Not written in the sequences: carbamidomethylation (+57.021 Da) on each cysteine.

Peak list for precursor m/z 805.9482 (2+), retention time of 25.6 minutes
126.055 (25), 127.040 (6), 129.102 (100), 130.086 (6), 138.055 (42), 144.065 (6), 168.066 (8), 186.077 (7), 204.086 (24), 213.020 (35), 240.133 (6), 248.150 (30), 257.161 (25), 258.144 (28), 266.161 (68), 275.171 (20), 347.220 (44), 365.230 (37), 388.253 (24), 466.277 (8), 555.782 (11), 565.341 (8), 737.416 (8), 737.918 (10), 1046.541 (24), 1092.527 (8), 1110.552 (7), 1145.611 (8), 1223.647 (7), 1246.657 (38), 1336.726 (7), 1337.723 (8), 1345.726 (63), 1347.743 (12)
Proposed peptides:
  HKVTVNSENTLLQK (99%)
Mods: none
Cleavages seen: 8 of 13
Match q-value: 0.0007
Measured neutral mass: 1609.882 Da
Order taken from the database: N6-T10, Q13-K14
What each peak is: 129.102 [y1-18]; 130.086 [y1-17]; 248.150 [b2-18]; 257.161 [y2-18]; 258.144 [y2-17]; 266.161 [b2]; 275.171 [y2]; 347.220 [b3-18]; 365.230 [b3]; 388.253 [y3]; 466.277 [b4]; 555.782 [b10(2+)]; 565.341 [b5]; 737.416 [y13(2+)]; 737.918 [y13(2+) 13C]; 1046.541 [y9]; 1092.527 [b10-18]; 1110.552 [b10]; 1145.611 [y10]; 1223.647 [b11]; 1246.657 [y11]; 1336.726 [b12]; 1337.723 [b12 13C]; 1345.726 [y12]

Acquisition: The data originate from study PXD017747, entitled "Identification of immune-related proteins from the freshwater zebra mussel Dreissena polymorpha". Organism: Dreissena polymorpha. Protein digestion was performed with trypsin. The instrument was Q Exactive HF.